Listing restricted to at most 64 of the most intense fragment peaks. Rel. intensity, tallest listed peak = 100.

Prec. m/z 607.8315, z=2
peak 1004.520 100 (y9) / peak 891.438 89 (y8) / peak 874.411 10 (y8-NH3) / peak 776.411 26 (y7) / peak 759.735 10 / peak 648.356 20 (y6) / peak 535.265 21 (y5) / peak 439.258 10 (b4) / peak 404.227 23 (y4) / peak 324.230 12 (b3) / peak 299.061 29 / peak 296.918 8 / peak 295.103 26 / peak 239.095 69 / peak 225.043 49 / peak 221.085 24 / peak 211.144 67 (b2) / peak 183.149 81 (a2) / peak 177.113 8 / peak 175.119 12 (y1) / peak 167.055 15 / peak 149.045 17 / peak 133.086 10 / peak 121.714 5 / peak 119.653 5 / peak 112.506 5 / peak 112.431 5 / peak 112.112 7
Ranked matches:
1) [+26.0157]-ALLDQLMGTAR: favoured, 80%
Measured neutral mass: 1213.648 Da

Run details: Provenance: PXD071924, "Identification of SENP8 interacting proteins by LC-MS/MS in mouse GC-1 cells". Origin (species): Mus musculus. Recorded for this sample: strain: GC-1 spermatogonial cell line; material: cell lysate; genotype: Flag-SENP8 overexpression; extract: anti-Flag immunoprecipitation, in-gel digest. The protease used was trypsin. Data were collected on Orbitrap Fusion Lumos. Processing: isotope clusters collapsed and converted to charge 1; other peaks left as measured.